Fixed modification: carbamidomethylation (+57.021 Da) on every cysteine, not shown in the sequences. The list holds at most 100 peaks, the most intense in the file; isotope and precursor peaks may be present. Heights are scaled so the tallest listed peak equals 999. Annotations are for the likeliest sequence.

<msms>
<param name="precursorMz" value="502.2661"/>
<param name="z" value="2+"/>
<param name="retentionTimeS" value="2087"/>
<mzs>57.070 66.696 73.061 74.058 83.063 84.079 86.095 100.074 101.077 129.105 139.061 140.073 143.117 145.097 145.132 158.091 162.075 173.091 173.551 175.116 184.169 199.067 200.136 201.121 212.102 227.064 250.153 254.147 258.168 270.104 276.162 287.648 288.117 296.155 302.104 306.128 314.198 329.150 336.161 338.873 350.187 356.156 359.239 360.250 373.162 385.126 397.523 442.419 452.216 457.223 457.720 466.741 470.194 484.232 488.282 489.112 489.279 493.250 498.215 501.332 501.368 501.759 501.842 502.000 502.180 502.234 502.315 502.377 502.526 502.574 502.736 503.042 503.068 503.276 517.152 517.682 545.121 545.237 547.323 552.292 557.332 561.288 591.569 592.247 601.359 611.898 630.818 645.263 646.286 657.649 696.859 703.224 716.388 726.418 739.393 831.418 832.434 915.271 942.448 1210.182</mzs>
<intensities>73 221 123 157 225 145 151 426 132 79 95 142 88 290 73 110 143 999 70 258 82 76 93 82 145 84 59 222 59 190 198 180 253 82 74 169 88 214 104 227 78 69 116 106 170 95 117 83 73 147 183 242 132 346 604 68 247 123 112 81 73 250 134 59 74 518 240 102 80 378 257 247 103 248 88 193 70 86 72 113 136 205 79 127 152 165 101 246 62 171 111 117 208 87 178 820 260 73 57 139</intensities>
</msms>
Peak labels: 74.06 T immonium, 86.10 L/I immonium, 145.10 a2, 158.09 y1-NH3, 173.09 b2, 175.12 y1, 270.10 b3-H2O, 288.12 b3, 350.19 y6-NH3 2+, 359.24 y3, 385.13 b4-H2O, 466.74 y8 2+, 488.28 y4, 493.25 precursor-H2O 2+, 498.22 b5-H2O, 601.36 y5, 645.26 b6, 716.39 y6, 831.42 y7
Interpretation: ATDDIEAIR
Chance of being right: 90%
Error: +19.4 ppm
Share of listed intensity explained: 31%
Neutral mass: 1002.518 Da
Order not shown by the fragments: A7-I8

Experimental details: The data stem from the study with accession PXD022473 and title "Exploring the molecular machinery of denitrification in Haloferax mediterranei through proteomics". The analysed material came from Haloferax mediterranei ATCC 33500. Recorded for this sample: strain: R-4 (ATCC 33500); material: membrane fraction (detergent micelles); genotype: wild type; treatment: anaerobic with 50 mM nitrate (denitrifying); time: 6 days anaerobic incubation; medium: 20% salt water with 0.5% yeast extract; extract: Triton X-100 solubilised membrane proteins; method: reversed-phase peptide LC, positive ESI QTOF, Auto MS/MS. Digestion: trypsin. Peptide fragmentation: CID.